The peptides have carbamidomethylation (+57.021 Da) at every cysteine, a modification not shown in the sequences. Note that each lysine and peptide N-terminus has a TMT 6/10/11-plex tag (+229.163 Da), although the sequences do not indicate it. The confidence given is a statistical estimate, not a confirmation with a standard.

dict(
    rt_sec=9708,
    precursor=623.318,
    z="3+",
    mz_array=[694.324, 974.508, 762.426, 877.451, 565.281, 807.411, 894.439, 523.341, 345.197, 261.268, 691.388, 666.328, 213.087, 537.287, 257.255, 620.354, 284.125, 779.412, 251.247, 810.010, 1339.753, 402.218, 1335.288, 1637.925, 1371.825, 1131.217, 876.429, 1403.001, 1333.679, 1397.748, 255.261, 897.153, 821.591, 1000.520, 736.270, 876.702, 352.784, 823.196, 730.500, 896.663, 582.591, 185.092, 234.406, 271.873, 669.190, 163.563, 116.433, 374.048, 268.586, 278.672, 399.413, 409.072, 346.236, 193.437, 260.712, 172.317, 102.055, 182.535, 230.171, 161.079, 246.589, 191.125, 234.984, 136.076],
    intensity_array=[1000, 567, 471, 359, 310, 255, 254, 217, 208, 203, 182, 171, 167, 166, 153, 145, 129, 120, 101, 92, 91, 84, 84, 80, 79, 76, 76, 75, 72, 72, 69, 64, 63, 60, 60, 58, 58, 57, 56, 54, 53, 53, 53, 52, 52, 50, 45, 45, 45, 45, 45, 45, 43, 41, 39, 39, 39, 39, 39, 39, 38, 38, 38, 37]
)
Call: N[+0.9840]GYELSPDAAANFIR (99%)
Molecular formula: C80[13C]4H127N20[15N]O27
Theoretical neutral mass: 1866.9315 Da
Bond coverage: 10 of 14
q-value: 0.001
Protein: Proteasome subunit beta (MGAL_10B071292, A0A8B6CKU0)
Residues: 81-95
Species: Mytilus galloprovincialis
Neutral mass: 1866.932 Da
Residues whose order the peaks leave open: A11-R15
Fragment ions: 694.324 = b4, 974.508 = y9, 762.426 = y7, 877.451 = y8, 565.281 = b3, 807.411 = b5, 894.439 = b6, 345.197 = b1, 691.388 = y6, 666.328 = a4, 213.087 = int(PD), 537.287 = a3, 620.354 = y5, 284.125 = int(PDA), 779.412 = a5, 402.218 = b2, 876.429 = b6-H2O, 185.092 = int(SP), 102.055 = imm(E), 230.171 = whole tag, 136.076 = imm(Y)

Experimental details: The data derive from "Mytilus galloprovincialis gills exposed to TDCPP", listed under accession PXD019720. The sample derives from Mytilus galloprovincialis. Sample conditions: run type: fraction series; material: gills; mixed conditions: control, solvent control (acetone) and TDCPP 10 µg/L at 7 and 28 days; extract: high pH reversed-phase peptide fraction; fraction: fraction 3. The peptides come from proteins digested with trypsin. The mass spectrometer was LTQ Orbitrap Elite.